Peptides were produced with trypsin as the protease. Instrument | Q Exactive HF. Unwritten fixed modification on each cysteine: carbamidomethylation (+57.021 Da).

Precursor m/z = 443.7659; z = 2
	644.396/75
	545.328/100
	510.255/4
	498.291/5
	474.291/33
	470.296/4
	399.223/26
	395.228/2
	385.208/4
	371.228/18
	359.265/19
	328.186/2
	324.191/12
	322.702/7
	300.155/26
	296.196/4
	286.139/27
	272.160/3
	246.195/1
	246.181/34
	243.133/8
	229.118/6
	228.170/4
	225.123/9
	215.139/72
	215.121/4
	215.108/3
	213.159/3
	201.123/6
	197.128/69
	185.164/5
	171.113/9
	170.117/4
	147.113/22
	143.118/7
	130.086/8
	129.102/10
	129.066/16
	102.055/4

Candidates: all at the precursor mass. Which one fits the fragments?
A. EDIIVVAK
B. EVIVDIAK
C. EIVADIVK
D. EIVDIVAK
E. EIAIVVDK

C = EIVADIVK. b and y ions matched to peaks: 1 for A, 3 for B, 8 for C, 5 for D and 4 for E.

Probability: 99%
Peak annotations:
- a1, 102.055
- y1-H2O, 129.102
- y1-NH3, 130.086
- internal VA-CO, 143.118
- y1, 147.113
- internal VA, 171.113
- internal IV-CO, 185.164
- internal DI-CO, 201.123
- internal IV, 213.159
- a2, 215.139
- b2-H2O, 225.123
- y2-H2O, 228.170
- internal DI, 229.118
- b2, 243.133
- y2, 246.181
- internal VAD, 286.139
- internal ADI, 300.155
- y6^2+, 322.702
- b3-H2O, 324.191
- internal DIV, 328.186
- y3, 359.265
- b4-H2O, 395.228
- internal IVAD, 399.223
- y4, 474.291
- b5-H2O, 510.255
- y5, 545.328
- y6, 644.396